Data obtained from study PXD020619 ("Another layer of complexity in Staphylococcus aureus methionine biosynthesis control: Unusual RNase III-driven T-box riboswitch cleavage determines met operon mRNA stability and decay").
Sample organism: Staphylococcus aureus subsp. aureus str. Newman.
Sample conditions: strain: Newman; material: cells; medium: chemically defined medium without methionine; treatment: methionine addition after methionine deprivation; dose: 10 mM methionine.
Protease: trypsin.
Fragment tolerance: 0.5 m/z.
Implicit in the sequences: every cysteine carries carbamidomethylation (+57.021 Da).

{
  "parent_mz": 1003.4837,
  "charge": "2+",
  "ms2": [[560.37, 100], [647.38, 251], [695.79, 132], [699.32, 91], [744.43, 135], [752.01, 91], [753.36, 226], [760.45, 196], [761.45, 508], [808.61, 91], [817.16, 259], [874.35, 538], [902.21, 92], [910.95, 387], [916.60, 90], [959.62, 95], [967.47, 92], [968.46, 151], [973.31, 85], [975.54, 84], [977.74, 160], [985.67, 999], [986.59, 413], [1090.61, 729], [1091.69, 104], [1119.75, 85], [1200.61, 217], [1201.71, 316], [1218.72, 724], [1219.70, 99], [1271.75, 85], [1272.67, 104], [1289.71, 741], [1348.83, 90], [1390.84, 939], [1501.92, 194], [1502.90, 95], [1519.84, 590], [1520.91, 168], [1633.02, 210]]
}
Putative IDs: {"ANGMIETAQSEINSQKER": "confident, 99%"}
Mods: none
Chemical formula: C80H136N26O32S
Calculated monoisotopic mass: 2004.9535 Da
Matched intensity: 69%
Cleavages seen: 11 of 17
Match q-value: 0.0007
Species: Staphylococcus aureus
Residues whose order the peaks leave open: A1-N2, G3-M4, S10-E11, Q15-R18
Ions assigned: y12 1390.84; y11 1289.71; y9 1090.61; y10 1218.72; y13 1519.84; y7 874.35; y6 761.45; y16²⁺ 910.95; y14²⁺ 817.16; y5 647.38; y10-H2O 1200.61; y14 1633.02; a8 or y13²⁺ 760.45; y13+i 1520.91; y6-NH3 744.43; y11-NH3 1272.67; y9+i 1091.69; y4 560.37; y10+i 1219.70; y16-H2O²⁺ 902.21; b7-H2O 699.32; b9 or b17²⁺ 916.60; y11-H2O 1271.75; a10 975.54